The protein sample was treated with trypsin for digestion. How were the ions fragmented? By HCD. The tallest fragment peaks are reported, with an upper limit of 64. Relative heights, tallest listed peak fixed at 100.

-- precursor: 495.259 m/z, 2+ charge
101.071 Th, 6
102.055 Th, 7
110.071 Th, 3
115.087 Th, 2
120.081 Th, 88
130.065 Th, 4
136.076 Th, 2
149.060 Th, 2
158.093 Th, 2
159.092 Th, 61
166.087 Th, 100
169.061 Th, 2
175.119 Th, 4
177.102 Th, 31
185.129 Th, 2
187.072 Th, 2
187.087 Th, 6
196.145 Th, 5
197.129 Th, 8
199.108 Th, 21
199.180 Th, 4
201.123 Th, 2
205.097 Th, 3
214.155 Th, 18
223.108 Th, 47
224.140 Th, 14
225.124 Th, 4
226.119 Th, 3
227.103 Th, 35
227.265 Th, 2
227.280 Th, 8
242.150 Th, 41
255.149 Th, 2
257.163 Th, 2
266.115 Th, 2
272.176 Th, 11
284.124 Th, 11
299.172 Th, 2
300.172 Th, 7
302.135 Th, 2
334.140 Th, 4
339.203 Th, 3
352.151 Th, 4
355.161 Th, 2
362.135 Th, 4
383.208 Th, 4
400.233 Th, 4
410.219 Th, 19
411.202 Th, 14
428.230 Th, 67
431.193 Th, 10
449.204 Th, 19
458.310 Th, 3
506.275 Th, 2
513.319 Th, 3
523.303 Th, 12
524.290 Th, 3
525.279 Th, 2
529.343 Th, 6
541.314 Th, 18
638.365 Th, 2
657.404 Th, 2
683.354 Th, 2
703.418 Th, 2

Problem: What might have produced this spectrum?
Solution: QLWIPEGF (near certain, 99%)

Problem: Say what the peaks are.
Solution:
  101.071 a1
  102.055 Imm-E
  120.081 Imm-F
  159.092 Imm-W
  166.087 y1
  169.061 internal EG-H2O
  187.072 internal EG
  199.108 internal PE-CO
  205.097 y2-H2O
  214.155 a2
  223.108 y2
  224.140 b2-H2O
  225.124 b2-NH3
  227.103 internal PE
  242.150 b2
  266.115 internal PEG-H2O
  272.176 internal LW-CO
  284.124 internal PEG
  300.172 internal LW
  334.140 y3-H2O
  352.151 y3
  400.233 a3
  410.219 b3-H2O
  411.202 b3-NH3
  428.230 b3
  431.193 y4-H2O
  449.204 y4
  513.319 a4
  523.303 b4-H2O
  524.290 b4-NH3
  541.314 b4
  638.365 b5